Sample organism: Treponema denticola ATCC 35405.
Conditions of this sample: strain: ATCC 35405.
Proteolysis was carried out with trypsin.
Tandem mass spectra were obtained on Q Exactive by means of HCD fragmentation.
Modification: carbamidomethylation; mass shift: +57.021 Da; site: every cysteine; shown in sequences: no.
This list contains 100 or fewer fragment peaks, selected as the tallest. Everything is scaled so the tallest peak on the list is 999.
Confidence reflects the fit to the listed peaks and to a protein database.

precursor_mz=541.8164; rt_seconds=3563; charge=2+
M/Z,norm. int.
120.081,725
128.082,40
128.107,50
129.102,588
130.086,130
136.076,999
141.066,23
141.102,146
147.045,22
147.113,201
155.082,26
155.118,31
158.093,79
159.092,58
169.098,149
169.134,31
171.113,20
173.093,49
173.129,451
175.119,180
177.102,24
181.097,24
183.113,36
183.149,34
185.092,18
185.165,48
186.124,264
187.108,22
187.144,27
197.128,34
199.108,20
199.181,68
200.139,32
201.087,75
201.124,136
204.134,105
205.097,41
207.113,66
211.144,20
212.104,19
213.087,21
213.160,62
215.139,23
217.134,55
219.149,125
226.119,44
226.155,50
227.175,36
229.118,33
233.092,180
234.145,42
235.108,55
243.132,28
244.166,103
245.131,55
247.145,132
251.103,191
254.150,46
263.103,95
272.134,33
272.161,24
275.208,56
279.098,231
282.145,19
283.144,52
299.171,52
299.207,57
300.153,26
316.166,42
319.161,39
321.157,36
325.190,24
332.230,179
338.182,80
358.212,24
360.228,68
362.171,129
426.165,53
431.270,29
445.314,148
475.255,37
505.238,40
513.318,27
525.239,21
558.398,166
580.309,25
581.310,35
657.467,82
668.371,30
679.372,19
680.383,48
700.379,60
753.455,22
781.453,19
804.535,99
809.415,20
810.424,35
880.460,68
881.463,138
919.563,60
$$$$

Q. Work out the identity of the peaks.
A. imm. F at 120.081; y1-H2O at 129.102; y1-NH3 at 130.086; imm. Y at 136.076; y1 at 147.113; a2 at 251.103; y2 at 275.208; b2 at 279.098; LGK internal at 299.207; y3 at 332.230; FVL internal at 360.228; DFV internal at 362.171; b3 at 426.165; y4 at 445.314; DFVL internal at 475.255; b4 at 525.239; y5 at 558.398; y6 at 657.467; y7 at 804.535; y8 at 919.563

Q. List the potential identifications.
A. YDFVLLGKK [confident]